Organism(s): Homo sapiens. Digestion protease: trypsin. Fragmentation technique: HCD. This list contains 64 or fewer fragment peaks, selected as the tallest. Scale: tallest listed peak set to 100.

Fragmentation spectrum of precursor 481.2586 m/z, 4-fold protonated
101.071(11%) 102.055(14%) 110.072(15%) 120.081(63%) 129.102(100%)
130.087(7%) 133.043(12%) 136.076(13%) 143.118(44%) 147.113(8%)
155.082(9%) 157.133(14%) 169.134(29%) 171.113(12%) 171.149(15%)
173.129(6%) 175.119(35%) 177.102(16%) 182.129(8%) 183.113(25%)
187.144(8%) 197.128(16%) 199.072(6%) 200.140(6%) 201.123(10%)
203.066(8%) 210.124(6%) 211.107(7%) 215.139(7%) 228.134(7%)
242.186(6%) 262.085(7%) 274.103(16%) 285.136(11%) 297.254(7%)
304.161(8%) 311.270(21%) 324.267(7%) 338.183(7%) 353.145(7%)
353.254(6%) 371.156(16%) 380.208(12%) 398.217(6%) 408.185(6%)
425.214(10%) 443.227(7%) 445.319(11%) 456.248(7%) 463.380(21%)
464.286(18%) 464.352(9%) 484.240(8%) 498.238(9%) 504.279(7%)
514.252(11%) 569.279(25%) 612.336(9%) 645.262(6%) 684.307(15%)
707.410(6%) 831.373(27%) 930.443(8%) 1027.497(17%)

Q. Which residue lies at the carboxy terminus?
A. That is arginine (R).

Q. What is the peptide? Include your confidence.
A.
#1 AVPGTDLKIPVFDAGHER, probability 99%

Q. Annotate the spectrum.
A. 102.06 imm(E) | 110.07 imm(H) | 120.08 imm(F) | 143.12 a_2+ | 171.11 b_2+ | 175.12 y_1+ | 274.10 int GTD | 304.16 y_2+ | 371.16 int PGTD | 484.24 int PGTDL | 498.24 y_4+ | 514.25 y_9++ | 569.28 y_5+ | 612.34 int PGTDLK | 684.31 y_6+ | 831.37 y_7+ | 930.44 y_8+ | 1027.50 y_9+

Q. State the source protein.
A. DNA methyltransferase 1-associated protein 1 (DMAP1, Q9NPF5), residues 207 to 224.

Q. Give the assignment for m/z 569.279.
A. The peak at m/z 569.279 comes from y_5+, that is, the last 5 residues (AGHER), charge 1+.

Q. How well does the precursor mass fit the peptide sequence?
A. Taking 481.2587 as the calculated m/z, the error equals -0.2 ppm.

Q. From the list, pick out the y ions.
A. y1, y2, y4, y5, y6, y7, y8 and y9.